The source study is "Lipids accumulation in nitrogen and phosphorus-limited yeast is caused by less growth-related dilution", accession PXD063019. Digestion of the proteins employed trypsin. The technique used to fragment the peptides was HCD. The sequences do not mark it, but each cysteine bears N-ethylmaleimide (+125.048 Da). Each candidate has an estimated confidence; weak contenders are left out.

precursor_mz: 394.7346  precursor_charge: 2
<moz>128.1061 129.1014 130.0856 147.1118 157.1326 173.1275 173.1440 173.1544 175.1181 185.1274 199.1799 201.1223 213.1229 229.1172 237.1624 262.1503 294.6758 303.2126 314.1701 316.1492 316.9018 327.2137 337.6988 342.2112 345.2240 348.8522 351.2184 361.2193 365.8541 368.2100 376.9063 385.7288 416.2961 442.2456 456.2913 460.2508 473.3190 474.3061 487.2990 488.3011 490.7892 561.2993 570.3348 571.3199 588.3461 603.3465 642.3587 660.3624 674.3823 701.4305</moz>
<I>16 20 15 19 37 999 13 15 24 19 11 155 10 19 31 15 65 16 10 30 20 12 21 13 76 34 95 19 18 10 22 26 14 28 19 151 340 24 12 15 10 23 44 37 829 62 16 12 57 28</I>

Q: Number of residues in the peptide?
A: 7 amino acid residues.

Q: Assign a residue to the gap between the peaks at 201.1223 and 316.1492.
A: Taking the difference yields 115.0269, in agreement with aspartate (D), residue mass 115.0269.

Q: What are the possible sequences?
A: SLDGLRK, probability 95%

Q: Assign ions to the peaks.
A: y1-H2O = 129.1014, y1-NH3 = 130.0856, y1 = 147.1118, a2 = 173.1275, b2 = 201.1223, int(LD) = 229.1172, y4++ = 237.1624, y5++ = 294.6758, y2 = 303.2126, b3 = 316.1492, int(GLR) = 327.2137, y6-H2O++ = 342.2112, y6++ = 351.2184, precursor-H2O++ = 385.7288, y3 = 416.2961, y4-NH3 = 456.2913, y4 = 473.3190, y5-H2O = 570.3348, y5-NH3 = 571.3199, y5 = 588.3461, b6 = 642.3587, y6 = 701.4305

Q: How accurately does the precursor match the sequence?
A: A theoretical m/z of 394.7349 puts the error at -0.7 ppm.

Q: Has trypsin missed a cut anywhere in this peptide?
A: Missed cleavage count: 1; located after R6.